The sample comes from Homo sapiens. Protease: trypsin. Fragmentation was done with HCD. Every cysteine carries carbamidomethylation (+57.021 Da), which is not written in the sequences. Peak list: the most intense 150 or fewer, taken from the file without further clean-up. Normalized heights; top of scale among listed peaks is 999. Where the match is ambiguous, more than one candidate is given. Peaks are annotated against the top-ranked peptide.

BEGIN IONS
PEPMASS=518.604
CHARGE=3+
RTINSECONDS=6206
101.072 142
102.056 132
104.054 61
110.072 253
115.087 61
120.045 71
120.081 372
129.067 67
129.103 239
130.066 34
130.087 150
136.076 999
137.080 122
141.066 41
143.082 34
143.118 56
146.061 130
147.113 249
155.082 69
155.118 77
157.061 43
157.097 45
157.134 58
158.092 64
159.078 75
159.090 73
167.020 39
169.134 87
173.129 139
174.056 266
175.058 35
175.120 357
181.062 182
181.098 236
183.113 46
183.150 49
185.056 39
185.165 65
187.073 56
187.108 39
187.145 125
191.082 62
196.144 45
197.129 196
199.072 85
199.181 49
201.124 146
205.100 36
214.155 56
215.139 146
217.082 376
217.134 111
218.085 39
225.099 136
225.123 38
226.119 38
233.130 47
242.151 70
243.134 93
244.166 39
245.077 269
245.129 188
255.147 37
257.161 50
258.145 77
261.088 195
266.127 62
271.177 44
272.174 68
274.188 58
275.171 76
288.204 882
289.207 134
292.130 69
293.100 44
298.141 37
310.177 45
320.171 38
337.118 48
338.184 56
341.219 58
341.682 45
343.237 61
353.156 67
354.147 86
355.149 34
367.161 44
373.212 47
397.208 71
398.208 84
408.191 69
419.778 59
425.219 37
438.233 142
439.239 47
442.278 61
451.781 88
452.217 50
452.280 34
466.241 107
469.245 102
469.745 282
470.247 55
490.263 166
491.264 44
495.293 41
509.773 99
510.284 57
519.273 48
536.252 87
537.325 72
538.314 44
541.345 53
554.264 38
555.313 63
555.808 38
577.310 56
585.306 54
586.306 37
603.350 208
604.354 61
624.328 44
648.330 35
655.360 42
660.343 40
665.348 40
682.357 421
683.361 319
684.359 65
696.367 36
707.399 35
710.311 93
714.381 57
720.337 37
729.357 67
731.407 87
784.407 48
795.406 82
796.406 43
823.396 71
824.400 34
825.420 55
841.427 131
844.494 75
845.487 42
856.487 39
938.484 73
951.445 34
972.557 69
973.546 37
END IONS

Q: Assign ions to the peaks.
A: 175.120 y1 | 288.204 y2 | 490.263 y4 | 603.350 y5 | 731.407 y6 | 844.494 y7 | 972.557 y8 | 555.313 y9 2+ | 655.360 y11 2+ | 245.077 b2 | 710.311 b6 | 823.396 b7 | 951.445 b8 | 158.092 y1-NH3 | 271.177 y2-NH3 | 714.381 y6-NH3 | 217.082 a2 | 795.406 a7 | 320.171 int LSH-H2O | 338.184 int LSH | 353.156 int SHQ | 466.241 int LSHQ | 101.072 imm Q | 102.056 imm E | 110.072 imm H | 218.085 a2 isotope | 289.207 y2 isotope | 491.264 y4 isotope | 604.354 y5 isotope | 796.406 a7 isotope | 824.400 b7 isotope

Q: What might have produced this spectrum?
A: DELSHQLQLSDIR (confident)

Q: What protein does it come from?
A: T-cell activation inhibitor, mitochondrial (TCAIM, Q8N3R3), residues 220 to 232.

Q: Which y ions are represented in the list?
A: y1, y2, y4, y5, y6, y7, y8, y9 and y11.

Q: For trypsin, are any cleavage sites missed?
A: None present.